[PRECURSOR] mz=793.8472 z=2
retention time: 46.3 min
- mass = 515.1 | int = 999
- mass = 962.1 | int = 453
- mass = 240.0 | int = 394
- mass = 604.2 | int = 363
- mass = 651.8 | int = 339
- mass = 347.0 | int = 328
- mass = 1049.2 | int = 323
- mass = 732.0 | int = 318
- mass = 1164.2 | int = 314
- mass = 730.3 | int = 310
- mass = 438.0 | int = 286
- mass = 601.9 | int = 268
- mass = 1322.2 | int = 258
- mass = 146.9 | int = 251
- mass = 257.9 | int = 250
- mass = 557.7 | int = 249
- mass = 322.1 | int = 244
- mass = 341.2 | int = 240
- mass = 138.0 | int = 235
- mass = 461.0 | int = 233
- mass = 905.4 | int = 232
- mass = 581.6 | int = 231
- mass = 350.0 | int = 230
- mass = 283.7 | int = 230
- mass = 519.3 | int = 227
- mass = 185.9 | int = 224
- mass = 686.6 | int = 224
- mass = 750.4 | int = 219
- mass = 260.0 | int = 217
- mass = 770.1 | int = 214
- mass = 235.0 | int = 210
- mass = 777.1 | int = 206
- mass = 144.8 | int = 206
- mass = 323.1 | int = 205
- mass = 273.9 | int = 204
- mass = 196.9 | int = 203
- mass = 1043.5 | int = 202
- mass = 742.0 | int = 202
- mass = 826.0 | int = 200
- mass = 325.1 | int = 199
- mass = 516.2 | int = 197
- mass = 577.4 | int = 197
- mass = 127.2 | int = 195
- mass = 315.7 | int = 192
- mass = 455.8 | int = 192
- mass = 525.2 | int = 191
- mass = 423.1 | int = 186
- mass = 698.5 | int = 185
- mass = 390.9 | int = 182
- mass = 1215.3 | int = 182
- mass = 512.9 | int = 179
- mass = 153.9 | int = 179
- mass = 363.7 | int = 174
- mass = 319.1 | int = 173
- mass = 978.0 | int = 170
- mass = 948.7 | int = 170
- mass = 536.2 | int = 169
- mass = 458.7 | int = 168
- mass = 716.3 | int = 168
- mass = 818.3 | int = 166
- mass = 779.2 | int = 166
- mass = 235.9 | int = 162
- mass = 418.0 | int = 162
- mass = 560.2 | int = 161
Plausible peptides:
1. STSM[Oxidation]DSGSSESPASLK (prob. 99%)
Molecular formula: C61H103N17O30S
Theoretical neutral mass: 1585.6777 Da
Precursor mass error: +1.3 ppm
Matched intensity: 31%
Cleavages seen: 12 of 15
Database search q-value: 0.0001
Source protein: Intersectin-1 (ITSN1, Q15811)
Taxon: Homo sapiens
Residues whose order the peaks leave open: T2-M4, S9-E10
Annotation:
146.9	y1
257.9	b3-H2O
260.0	y2
347.0	y3
418.0	y4
423.1	b4
515.1	y5
516.2	y5 M+1
525.2	y11^2
601.9	y6
750.4	y15^2
818.3	y8
905.4	y9
962.1	y10
1049.2	y11
1164.2	y12

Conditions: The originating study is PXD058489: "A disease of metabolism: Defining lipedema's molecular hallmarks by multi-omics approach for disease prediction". Species of origin: Homo sapiens. Conditions of this sample: run type: fraction series; material: subcutaneous adipose tissue; fraction: gel slice 1. Enzyme used for proteolysis: trypsin. Spectrometer: Orbitrap Fusion Lumos. Expect fragment mass errors of up to 0.5 m/z.